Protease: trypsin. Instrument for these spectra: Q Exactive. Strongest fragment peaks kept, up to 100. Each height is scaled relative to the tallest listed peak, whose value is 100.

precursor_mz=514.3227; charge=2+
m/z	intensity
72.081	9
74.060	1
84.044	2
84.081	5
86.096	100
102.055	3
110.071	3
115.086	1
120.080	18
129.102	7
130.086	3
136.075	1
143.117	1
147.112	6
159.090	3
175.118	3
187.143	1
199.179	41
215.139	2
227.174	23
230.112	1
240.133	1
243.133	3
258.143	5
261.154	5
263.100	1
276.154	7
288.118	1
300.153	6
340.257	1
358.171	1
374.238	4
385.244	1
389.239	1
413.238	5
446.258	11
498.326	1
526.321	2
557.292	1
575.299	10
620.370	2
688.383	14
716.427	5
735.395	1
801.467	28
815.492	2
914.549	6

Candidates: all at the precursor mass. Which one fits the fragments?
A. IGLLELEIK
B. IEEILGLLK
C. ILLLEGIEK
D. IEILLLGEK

Option: C; peptide: ILLLEGIEK. b and y ions with a match: 4 for A, 3 for B, 10 for C and 5 for D.

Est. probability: 99%
Interpreted peaks: 84.04 is imm E-H2O, 84.08 is imm K-NH3, 86.10 is imm L/I, 102.06 is imm E, 129.10 is y1-H2O, 130.09 is y1-NH3, 147.11 is y1, 199.18 is a2, 215.14 is internal LE-CO, 227.17 is b2, 243.13 is internal LE, 258.14 is y2-H2O, 276.15 is y2, 300.15 is internal LEG, 340.26 is b3, 389.24 is y3, 413.24 is internal LLEG, 446.26 is y4, 557.29 is y5-H2O, 575.30 is y5, 688.38 is y6, 801.47 is y7, 914.55 is y8